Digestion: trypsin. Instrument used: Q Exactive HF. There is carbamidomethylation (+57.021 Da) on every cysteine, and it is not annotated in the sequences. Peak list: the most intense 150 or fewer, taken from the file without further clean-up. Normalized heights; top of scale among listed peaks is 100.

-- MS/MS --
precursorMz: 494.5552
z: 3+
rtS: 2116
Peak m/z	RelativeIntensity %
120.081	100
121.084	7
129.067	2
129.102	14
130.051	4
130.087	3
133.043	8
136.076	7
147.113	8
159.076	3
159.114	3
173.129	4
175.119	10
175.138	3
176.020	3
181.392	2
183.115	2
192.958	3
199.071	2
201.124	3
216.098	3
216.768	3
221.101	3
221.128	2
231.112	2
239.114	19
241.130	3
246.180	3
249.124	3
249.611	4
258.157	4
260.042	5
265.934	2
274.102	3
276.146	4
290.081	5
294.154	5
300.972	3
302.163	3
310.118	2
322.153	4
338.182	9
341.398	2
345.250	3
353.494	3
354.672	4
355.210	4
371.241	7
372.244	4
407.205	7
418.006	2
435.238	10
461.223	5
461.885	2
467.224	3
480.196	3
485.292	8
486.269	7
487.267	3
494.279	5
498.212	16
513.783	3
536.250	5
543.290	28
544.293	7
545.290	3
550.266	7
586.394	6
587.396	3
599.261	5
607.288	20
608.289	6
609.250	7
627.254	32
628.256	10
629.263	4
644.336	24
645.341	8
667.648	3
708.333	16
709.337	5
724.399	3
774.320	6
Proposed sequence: HTVCEFTGDIM[Oxidation]R
Certainty: 0.99
Molecular formula: C61H96N18O21S2; Matched intensity: 73%; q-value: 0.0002; Residues whose order the peaks leave open: H1-T2
Peak assignments: 120.081 imm. F | 121.084 imm. F 13C | 133.043 imm. C(cam) | 159.076 TG internal | 173.129 TV-CO internal | 175.119 y1 | 201.124 TV internal | 221.101 b2-H2O | 221.128 FT-CO internal | 231.112 FT-H2O internal | 239.114 b2 | 249.124 FT internal | 249.611 b4^2 | 258.157 y2-CH4SO | 274.102 TGD internal | 290.081 CE internal | 322.153 y2 | 338.182 b3 | 354.672 y6^2 | 371.241 y3-CH4SO | 372.244 y3-CH4SO 13C | 435.238 y3 | 480.196 b4-H2O | 486.269 y4-CH4SO | 487.267 y4-CH4SO 13C | 498.212 b4 | 543.290 y5-CH4SO | 544.293 y5-CH4SO 13C | 550.266 y4 | 599.261 a5 | 607.288 y5 | 608.289 y5 13C | 609.250 b5-H2O | 627.254 b5 | 628.256 b5 13C | 629.263 b5 13C2 | 644.336 y6-CH4SO | 645.341 y6-CH4SO 13C | 708.333 y6 | 709.337 y6 13C | 774.320 b6